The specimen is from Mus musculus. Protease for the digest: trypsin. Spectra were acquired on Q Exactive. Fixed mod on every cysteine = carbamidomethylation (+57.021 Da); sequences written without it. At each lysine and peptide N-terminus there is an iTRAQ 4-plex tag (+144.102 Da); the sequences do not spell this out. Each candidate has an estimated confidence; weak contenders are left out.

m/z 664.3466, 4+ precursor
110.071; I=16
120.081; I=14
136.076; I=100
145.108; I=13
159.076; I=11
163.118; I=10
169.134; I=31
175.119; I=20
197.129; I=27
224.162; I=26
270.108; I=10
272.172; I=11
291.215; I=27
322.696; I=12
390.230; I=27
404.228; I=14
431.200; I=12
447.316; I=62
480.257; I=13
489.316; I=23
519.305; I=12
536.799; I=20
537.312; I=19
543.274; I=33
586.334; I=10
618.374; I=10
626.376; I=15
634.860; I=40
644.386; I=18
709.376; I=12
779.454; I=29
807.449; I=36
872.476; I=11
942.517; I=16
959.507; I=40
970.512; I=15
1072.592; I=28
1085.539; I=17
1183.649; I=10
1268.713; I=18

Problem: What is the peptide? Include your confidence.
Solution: RLETYYN[+0.9840]ATEPVISFYDKR (confidence 99%)

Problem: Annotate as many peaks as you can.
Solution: 175.119 y1 | 447.316 y2 | 224.162 y2(2+) | 872.476 y5 | 959.507 y6 | 480.257 y6(2+) | 1072.592 y7 | 536.799 y7(2+) | 586.334 y8(2+) | 1268.713 y9 | 634.860 y9(2+) | 272.172 b3(2+) | 644.386 b4 | 322.696 b4(2+) | 807.449 b5 | 404.228 b5(2+) | 970.512 b6 | 1085.539 b7 | 543.274 b7(2+) | 626.376 b4-H2O | 779.454 a5 | 942.517 a6 | 169.134 int(PV-CO) | 197.129 int(PV) | 120.081 imm. F | 136.076 imm. Y | 145.108 intact tag

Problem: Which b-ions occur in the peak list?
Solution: b3, b4, b5, b6 and b7.

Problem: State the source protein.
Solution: Adenylate kinase isoenzyme 1 (Ak1, Q9R0Y5), residues 149 to 167.